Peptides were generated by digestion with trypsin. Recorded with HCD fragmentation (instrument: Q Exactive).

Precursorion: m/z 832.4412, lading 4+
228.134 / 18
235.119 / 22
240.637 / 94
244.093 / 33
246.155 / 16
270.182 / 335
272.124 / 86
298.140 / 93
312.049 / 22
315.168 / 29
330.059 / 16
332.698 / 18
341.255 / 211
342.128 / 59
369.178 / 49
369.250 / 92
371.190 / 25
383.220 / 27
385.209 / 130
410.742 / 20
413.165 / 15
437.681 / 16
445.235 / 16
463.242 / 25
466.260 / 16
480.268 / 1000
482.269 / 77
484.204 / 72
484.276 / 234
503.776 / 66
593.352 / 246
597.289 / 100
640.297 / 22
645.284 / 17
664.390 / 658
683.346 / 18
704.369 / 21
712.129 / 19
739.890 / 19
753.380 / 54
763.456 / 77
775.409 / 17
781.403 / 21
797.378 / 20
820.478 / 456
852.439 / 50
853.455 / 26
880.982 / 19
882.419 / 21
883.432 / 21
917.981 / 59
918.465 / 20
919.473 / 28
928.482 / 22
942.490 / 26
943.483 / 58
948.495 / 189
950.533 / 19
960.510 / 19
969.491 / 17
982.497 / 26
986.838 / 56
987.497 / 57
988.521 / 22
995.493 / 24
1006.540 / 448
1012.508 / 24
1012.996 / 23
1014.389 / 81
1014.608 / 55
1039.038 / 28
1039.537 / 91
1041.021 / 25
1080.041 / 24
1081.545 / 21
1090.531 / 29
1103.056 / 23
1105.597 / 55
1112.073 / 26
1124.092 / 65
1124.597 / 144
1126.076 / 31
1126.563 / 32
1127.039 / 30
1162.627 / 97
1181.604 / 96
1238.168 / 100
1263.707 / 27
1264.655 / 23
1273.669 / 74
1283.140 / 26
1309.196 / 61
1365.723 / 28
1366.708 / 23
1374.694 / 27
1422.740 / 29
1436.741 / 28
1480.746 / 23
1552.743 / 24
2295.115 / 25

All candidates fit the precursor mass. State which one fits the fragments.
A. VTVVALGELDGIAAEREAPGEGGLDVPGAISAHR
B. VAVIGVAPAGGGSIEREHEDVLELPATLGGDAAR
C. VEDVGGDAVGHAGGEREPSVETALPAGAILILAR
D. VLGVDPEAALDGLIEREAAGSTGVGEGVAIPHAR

Select D (VLGVDPEAALDGLIEREAAGSTGVGEGVAIPHAR). Match counts for b and y ions: 2 for A, 3 for B, 2 for C and 33 for D.

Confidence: 0.99
Peak assignments: internal-GVA 228.134, internal-PH 235.119, y4++ 240.637, internal-GEG 244.093, y2 246.155, b3 270.182, internal-GVD 272.124, internal-PEA 298.140, internal-TGVG 315.168, y6++ 332.698, a4 341.255, internal-DPE 342.128, internal-GVDP 369.178, b4 369.250, internal-AALD 371.190, y3 383.220, internal-LGVD 385.209, y8++ 410.742, internal-DPEA 413.165, y4-NH3 463.242, b5-H2O 466.260, y4 480.268, b5 484.276, y10++ 503.776, y5 593.352, internal-PEAALD 597.289, y6 664.390, y15++ 704.369, y16++ 739.890, y7 763.456, y17++ 775.409, b8 781.403, y8 820.478, b9 852.439, y19++ 917.981, y29+++ 948.495, b19++ 960.510, y20++ 982.497, y30+++ 986.838, y10-H2O 988.521, y10 1006.540, y21++ 1039.038, b23-NH3++ 1103.056, y11 1105.597, y23++ 1124.092, y23++ M+1 1124.597, y12 1162.627, y24++ 1181.604, y25++ 1238.168, y26-H2O++ 1264.655, y26++ 1273.669, y27++ 1309.196